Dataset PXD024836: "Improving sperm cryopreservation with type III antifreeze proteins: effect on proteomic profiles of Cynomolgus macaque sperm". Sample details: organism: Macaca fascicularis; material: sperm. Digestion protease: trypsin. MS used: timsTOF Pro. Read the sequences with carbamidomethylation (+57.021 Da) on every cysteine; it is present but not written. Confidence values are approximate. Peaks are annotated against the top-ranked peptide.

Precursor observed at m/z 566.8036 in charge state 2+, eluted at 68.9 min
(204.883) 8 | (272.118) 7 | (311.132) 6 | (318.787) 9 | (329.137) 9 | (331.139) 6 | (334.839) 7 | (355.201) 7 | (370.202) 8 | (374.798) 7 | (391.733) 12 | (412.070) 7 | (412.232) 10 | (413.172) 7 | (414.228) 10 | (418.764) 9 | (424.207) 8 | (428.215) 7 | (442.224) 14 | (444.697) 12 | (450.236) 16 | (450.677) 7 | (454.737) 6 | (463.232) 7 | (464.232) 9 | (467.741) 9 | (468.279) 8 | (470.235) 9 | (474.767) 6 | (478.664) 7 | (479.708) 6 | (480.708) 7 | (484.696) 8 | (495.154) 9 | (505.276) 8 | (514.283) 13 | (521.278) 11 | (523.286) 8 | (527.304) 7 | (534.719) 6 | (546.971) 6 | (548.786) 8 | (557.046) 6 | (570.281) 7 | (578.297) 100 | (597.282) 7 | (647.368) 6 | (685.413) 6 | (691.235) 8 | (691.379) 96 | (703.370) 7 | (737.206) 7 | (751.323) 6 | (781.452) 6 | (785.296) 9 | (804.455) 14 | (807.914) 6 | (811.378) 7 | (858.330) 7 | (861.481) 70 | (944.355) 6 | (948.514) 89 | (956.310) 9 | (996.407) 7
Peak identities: 450.236 is y3 +FQR; 521.278 is y4 +A; 578.297 is y5 +G; 691.379 is y6 +L; 804.455 is y7 +I; 861.481 is y8 +G; 948.514 is y9 +S; 523.286 is y10^2 +P; 272.118 is b3 +SPS; 442.224 is b5 +GI; 514.283 is y10-H2O^2; 311.132 is b4-H2O; 414.228 is a5; 468.279 is internal PSGIL
ID: SPSGILGAFQR, probability 99%
Modified residues: none; Molecular formula: C50H81N15O15; Theoretical neutral mass: 1131.6037 Da; Mass error: -9.7 ppm; Explained intensity: 55%; Bonds covered: 8 of 10; Neutral mass: 1131.593 Da; Order not fixed by the main ion series: F9-R11